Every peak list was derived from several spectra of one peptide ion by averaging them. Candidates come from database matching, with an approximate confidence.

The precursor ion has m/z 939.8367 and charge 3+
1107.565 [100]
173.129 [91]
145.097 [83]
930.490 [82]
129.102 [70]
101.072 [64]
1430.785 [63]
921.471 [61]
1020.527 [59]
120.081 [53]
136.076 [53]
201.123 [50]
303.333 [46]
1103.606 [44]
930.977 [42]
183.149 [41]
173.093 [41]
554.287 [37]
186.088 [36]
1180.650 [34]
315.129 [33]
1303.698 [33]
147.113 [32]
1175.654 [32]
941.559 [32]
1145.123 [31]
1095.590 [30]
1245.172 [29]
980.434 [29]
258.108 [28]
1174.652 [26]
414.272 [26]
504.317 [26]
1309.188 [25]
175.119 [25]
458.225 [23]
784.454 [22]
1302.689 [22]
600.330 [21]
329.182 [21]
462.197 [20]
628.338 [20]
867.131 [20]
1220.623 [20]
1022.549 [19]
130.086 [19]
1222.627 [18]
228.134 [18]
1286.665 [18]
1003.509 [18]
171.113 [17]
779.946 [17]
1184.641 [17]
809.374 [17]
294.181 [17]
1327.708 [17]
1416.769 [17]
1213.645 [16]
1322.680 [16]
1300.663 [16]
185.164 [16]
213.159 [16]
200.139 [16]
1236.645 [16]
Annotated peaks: 147.113 (y1 +K); 1107.565 (y10); 554.287 (y10²⁺); 1430.785 (y13 +PIL); 779.946 (y14²⁺ +K); 1095.590 (y19²⁺); 1145.123 (y20²⁺ +V); 1180.650 (y21²⁺ +A); 1245.172 (y22²⁺ +E); 1309.188 (y23²⁺ +Q); 201.123 (b2 +SL); 329.182 (b3 +Q); 458.225 (b4 +E); 628.338 (b6 +AV); 129.102 (y1-H2O); 130.086 (y1-NH3); 921.471 (y8-H2O); 1236.645 (y22-NH3²⁺); 1300.663 (y23-NH3²⁺); 173.129 (a2); 600.330 (a6); 101.072 (imm Q)
Rank 1: SLQEAVM(+15.99)EEIIKPILPAEW(+3.99)LTSATK, fairly high, 90%
Mods: oxidation on M7 and oxidation to kynurenine on W19
Bonds covered: 9 of 24
Organism: Escherichia coli
Order not shown by the fragments: S1-L2, M7-I11, P13-L15, P16-T24

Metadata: The sample comes from Escherichia coli. Method used for fragmentation: HCD.